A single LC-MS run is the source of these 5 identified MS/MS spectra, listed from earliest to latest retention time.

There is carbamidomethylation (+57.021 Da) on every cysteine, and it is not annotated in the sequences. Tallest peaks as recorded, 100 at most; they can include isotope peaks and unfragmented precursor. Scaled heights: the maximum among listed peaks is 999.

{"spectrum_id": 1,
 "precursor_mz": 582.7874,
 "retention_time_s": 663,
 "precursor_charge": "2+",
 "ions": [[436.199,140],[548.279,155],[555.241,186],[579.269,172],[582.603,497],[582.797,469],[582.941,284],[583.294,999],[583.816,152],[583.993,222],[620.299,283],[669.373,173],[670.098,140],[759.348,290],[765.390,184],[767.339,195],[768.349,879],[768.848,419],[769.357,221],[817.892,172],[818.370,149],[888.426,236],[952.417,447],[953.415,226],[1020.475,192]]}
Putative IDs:
1) LVANM(ox)STDAAR (confidence 90%)
Marked peaks:
y6: 620.299
y7: 767.339
y9: 952.417
y9 isotope: 953.415

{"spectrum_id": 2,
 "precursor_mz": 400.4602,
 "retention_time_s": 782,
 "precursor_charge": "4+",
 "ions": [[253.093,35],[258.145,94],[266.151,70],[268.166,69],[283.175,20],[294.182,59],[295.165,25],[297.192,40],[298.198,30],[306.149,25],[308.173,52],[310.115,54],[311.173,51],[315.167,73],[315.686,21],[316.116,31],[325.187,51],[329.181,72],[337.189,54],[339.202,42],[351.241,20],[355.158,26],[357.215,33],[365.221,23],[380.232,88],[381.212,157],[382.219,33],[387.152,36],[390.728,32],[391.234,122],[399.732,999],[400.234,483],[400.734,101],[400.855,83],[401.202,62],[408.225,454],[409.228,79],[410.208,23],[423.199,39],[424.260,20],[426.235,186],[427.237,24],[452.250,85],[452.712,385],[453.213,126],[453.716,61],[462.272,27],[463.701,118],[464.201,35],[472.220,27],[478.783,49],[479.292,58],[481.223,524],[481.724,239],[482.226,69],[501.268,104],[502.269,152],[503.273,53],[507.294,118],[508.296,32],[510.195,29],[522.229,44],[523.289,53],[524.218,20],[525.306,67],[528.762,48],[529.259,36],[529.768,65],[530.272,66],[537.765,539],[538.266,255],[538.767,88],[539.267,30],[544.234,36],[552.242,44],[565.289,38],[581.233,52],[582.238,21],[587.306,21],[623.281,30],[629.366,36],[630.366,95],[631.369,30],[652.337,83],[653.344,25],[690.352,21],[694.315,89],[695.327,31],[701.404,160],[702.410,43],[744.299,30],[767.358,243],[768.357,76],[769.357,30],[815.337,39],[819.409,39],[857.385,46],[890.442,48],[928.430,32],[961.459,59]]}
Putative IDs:
1) QSLPPHLTSDAASFK (confidence 90%)
Marked peaks:
y2: 294.182
b3-H2O: 311.173
b3: 329.181
y3: 381.212
y3 isotope: 382.219
b4-H2O: 408.225
b4-H2O isotope: 409.228
b4: 426.235
b4 isotope: 427.237
y4: 452.250
b5: 523.289
b10-H2O++: 529.768
b10-H2O++ isotope: 530.272
b11-H2O++: 565.289
y11++: 587.306

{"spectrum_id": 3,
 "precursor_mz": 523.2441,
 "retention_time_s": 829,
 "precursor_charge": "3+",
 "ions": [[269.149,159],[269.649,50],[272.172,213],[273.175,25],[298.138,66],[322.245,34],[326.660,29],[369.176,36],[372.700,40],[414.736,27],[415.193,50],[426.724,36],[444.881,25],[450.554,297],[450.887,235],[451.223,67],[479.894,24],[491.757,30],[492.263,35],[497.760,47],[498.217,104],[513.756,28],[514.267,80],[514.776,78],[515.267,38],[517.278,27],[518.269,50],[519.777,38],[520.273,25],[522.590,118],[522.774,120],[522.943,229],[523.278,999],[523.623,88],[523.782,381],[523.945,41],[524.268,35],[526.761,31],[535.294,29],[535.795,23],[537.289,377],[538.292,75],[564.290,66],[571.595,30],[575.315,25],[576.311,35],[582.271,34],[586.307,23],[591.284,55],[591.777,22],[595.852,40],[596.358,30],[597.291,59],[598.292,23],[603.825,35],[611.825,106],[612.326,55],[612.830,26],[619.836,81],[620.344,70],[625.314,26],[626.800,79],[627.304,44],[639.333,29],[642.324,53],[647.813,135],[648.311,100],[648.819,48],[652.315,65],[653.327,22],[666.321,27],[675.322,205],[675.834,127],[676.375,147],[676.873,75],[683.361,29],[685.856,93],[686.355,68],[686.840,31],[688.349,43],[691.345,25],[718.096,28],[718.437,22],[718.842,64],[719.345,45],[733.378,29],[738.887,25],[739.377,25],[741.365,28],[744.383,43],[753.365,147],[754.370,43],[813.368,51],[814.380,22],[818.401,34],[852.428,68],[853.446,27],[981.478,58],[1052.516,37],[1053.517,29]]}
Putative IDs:
1) MSPAEAEVTDPQHR (confidence 99%)
Marked peaks:
y4++: 269.149
y4++ isotope: 269.649
internal PAE: 298.138
y5++: 326.660
internal PAEA: 369.176
y7++: 426.724
y12+++: 450.554
y12+++ isotope: 450.887
y12+++ 2nd isotope: 451.223
internal PAEAE: 498.217
y9++: 526.761
y4: 537.289
y4 isotope: 538.292
y10-H2O++: 582.271
y10++: 591.284
internal PAEAEV: 597.291
internal PAEAEV isotope: 598.292
y11++: 626.800
y11++ isotope: 627.304
y5: 652.315
y12-H2O++: 666.321
y12++: 675.322
y13++: 718.842
y13++ isotope: 719.345
y6: 753.365
y6 isotope: 754.370
y7: 852.428
y8: 981.478
y9: 1052.516
y9 isotope: 1053.517

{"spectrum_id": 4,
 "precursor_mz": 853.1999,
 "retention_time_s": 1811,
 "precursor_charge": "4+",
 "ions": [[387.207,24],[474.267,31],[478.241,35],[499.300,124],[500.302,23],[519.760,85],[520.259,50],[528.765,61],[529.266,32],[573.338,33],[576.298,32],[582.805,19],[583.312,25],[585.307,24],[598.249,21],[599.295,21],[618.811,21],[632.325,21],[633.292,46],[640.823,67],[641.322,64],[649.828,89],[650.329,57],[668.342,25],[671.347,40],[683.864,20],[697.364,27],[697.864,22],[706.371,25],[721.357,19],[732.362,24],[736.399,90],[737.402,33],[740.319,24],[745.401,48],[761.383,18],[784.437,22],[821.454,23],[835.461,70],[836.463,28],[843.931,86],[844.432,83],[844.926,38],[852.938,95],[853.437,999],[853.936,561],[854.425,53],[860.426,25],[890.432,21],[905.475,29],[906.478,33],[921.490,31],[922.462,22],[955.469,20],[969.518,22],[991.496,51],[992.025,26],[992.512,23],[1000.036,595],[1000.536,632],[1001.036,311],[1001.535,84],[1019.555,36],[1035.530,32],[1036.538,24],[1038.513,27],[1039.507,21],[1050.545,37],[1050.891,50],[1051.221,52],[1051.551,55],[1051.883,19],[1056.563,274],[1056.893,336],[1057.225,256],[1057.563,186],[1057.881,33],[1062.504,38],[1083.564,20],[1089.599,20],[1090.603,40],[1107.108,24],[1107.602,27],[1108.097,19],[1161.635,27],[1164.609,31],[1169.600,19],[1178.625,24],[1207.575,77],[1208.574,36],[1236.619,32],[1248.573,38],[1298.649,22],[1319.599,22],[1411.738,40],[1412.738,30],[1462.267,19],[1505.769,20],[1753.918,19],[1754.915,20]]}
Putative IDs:
1) LEPSRPFAANNTLPLERPIDNTQVYVLDAR (confidence 90%)
Marked peaks:
y4: 474.267
y5: 573.338
b5: 583.312
b11++: 599.295
b12-H2O++: 640.823
b12-H2O++ isotope: 641.322
b12++: 649.828
b12++ isotope: 650.329
b13-H2O++: 697.364
b13-H2O++ isotope: 697.864
b13++: 706.371
y6: 736.399
y6 isotope: 737.402
y14-H2O++: 821.454
y7: 835.461
y7 isotope: 836.463
b9: 969.518
y17++: 1000.036
y17++ isotope: 1000.536
y17++ 2nd isotope: 1001.036
y17++ 3rd isotope: 1001.535
y18++: 1056.563
b10: 1083.564
y19++: 1107.108
y19++ isotope: 1107.602
y19++ 2nd isotope: 1108.097
b21-H2O++: 1164.609
y10: 1178.625
b12: 1298.649
b13: 1411.738
b13 isotope: 1412.738
Probably co-isolated: ALADVWEHLGDPVQR/2 at m/z 853.43, with y4 499.300, y6 671.347, y7 784.437, y8 921.490, b9 1035.530, b11 1207.575, y10 1236.619

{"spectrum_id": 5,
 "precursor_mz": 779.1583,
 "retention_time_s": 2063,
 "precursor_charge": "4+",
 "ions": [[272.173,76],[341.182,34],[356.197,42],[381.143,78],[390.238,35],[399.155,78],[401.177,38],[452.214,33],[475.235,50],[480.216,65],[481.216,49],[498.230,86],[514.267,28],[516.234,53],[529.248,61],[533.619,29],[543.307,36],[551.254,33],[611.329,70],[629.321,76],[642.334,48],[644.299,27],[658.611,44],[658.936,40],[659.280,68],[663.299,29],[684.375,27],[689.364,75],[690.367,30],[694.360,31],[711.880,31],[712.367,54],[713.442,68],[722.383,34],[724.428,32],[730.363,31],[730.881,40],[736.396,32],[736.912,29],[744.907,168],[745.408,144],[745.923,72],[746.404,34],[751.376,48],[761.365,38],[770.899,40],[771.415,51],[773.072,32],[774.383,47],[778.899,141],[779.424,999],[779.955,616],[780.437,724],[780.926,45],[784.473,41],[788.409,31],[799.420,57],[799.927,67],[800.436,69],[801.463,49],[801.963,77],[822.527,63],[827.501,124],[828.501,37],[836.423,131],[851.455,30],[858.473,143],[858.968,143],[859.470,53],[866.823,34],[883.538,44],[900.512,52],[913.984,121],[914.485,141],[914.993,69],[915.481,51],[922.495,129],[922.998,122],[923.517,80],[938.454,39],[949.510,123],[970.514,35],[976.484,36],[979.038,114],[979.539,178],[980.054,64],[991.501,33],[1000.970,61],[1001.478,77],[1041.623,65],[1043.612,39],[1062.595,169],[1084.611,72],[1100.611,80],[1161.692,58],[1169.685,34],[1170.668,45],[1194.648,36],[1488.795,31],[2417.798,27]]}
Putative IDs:
1) EEGTVITGQNQLQNLGDFGATLGGPILKDK (confidence 99%)
Marked peaks:
y3: 390.238
b4-H2O: 399.155
internal TGQN: 401.177
b5: 516.234
b6: 629.321
y6: 713.442
b7: 730.363
y15-NH3++: 736.396
y15++: 744.907
y15++ isotope: 745.408
y16++: 801.463
y16++ isotope: 801.963
y8: 827.501
y8 isotope: 828.501
y17++: 858.473
y17++ isotope: 858.968
y17++ 2nd isotope: 859.470
y18-NH3++: 913.984
y18-NH3++ isotope: 914.485
y18-NH3++ 2nd isotope: 914.993
y18++: 922.495
y18++ isotope: 922.998
y19-NH3++: 970.514
y19++: 979.038
y19++ isotope: 979.539
y10: 1041.623
y12: 1169.685
y15: 1488.795

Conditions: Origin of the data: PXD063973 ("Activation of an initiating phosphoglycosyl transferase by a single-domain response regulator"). The sample was sourced from Myxococcus xanthus DK 1622. Sample details: strain: DK1622 background; material: cells. Protein cleavage by trypsin. The measurements used Orbitrap Exploris 480 as the mass spectrometer and HCD for fragmentation.